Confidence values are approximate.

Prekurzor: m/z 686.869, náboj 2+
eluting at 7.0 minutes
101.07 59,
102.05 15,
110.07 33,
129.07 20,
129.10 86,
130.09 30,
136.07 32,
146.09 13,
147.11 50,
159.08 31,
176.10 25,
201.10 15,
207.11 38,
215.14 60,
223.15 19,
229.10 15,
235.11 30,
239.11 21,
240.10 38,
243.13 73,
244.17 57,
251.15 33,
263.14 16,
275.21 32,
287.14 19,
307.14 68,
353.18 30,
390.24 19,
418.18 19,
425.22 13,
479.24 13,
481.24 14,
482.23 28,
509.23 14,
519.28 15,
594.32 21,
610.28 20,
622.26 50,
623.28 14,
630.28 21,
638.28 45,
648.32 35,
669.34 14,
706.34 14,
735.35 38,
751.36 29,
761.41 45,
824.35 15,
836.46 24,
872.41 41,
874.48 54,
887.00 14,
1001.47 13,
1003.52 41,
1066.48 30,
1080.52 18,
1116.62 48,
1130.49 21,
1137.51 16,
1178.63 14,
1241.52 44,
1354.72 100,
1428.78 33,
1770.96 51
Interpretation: QQLELLEEDKK 0.99
PTMs: none
Calculated mass: 1371.7246 Da
Backbone bonds with an ion: 9 of 10
Marked peaks:
101.07 → a1
102.05 → imm(E)
129.10 → y1-H2O
130.09 → y1-NH3
147.11 → y1
239.11 → b2-H2O
240.10 → b2-NH3
275.21 → y2
353.18 → b3-NH3
390.24 → y3
481.24 → b4-H2O
482.23 → b4-NH3
519.28 → y4
594.32 → b5-H2O
648.32 → y5
761.41 → y6
836.46 → b7-H2O
874.48 → y7
1003.52 → y8
1080.52 → b9-H2O
1116.62 → y9

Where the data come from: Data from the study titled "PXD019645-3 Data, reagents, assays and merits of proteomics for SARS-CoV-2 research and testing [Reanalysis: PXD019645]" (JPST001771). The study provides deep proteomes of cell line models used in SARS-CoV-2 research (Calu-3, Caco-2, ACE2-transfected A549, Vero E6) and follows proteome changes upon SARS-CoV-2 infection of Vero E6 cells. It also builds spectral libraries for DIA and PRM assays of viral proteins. Conditions of this sample: material: cells. Proteolytic enzyme: trypsin. Which instrument? Orbitrap Fusion Lumos.